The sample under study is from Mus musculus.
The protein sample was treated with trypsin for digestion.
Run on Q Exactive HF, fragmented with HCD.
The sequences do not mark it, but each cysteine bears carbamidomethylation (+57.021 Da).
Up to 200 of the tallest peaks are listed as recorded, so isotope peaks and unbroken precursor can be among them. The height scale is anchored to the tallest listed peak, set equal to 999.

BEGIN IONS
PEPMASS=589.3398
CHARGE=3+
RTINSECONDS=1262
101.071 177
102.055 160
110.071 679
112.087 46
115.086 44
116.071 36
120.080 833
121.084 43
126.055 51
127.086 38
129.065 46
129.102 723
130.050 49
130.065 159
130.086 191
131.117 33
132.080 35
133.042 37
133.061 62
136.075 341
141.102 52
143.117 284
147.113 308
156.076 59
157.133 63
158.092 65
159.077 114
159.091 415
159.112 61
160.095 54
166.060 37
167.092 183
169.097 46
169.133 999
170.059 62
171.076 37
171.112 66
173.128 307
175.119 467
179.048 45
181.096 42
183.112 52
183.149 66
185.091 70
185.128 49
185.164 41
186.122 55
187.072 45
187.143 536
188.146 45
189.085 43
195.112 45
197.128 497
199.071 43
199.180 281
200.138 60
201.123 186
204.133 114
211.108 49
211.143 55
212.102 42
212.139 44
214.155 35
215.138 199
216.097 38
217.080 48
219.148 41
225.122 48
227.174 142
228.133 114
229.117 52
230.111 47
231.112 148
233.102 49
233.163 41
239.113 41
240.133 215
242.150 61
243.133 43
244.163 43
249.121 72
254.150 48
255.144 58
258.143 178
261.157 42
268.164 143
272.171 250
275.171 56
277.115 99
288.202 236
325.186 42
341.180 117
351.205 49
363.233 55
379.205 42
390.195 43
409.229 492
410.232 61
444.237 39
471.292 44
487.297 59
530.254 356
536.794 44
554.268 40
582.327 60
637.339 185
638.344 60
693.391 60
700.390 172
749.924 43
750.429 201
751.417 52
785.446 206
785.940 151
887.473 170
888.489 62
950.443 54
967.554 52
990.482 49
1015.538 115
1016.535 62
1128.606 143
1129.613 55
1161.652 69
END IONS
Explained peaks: 175.119 y1 +R, 272.171 y2 +P, 409.229 y3 +H, 637.339 y5 +LD, 750.429 y6 +L, 887.473 y7 +H, 1015.538 y8 +Q, 693.391 y11 2+ +EKL, 749.924 y12 2+ +L, 785.446 y13 2+ +A, 197.128 b2 +PV, 268.164 b3 +A, 158.092 y1-NH3, 255.144 y2-NH3, 363.233 b4-H2O, 169.133 a2, 379.205 internal-LQH, 101.071 imm. Q, 102.055 imm. E, 110.071 imm. H, 112.087 imm. R-NH3, 410.232 y3 iso1, 638.344 y5 iso1, 1016.535 y8 iso1
Suggested sequence: PVALEKLQHLLDHPR (secure, 99%)
Modifications: none | Formula: C80H132N24O21 | Monoisotopic mass: 1764.9999 Da | Share of listed intensity explained: 33% | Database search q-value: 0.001 | Protein match: NACHT, LRR and PYD domains-containing protein 3 (Nlrp3, Q8R4B8) | Residues: 348-362 | Taxon: Mus musculus | Residues the ladder does not order: P1-V2, E5-L7, L11-D12